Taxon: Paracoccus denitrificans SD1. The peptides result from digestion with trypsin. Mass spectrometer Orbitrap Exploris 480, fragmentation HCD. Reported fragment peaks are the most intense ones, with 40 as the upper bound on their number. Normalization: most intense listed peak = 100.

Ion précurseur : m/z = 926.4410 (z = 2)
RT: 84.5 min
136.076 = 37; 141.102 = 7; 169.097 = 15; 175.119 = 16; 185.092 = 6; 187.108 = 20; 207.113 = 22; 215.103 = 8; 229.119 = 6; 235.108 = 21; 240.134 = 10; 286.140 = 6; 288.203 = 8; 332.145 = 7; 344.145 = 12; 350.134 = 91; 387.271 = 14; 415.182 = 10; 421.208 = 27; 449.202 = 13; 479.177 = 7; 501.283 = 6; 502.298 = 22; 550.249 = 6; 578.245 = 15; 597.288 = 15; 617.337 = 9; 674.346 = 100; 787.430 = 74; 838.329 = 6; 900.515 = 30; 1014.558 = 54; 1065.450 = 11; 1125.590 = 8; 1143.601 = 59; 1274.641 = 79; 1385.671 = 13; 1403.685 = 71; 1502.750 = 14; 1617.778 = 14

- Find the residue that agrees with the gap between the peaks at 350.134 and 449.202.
  The two peaks differ by 99.068; this matches valine (V), residue mass 99.068.

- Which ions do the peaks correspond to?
  175.119 [y1] | 288.203 [y2] | 387.271 [y3] | 502.298 [y4] | 674.346 [y6] | 787.430 [y7] | 900.515 [y8] | 1014.558 [y9] | 1143.601 [y10] | 1274.641 [y11] | 1403.685 [y12] | 1502.750 [y13] | 1617.778 [y14] | 235.108 [b2] | 350.134 [b3] | 449.202 [b4] | 578.245 [b5] | 838.329 [b7] | 1065.450 [b9] | 1125.590 [y10-H2O] | 1385.671 [y12-H2O] | 207.113 [a2] | 421.208 [a4] | 550.249 [a5] | 187.108 [internal DV-CO] | 215.103 [internal DV] | 229.119 [internal VE] | 286.140 [internal ADV] | 344.145 [internal DVE] | 415.182 [internal ADVE] | 136.076 [immonium Y]

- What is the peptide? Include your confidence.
  YADVEMENLIGDDVLR
Confidence: 0.99

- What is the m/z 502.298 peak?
  m/z 502.298 is identified as y4, representing the last 4 residues (DVLR), charge 1+.

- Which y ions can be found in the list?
  y1, y2, y3, y4, y6, y7, y8, y9, y10, y11, y12, y13 and y14.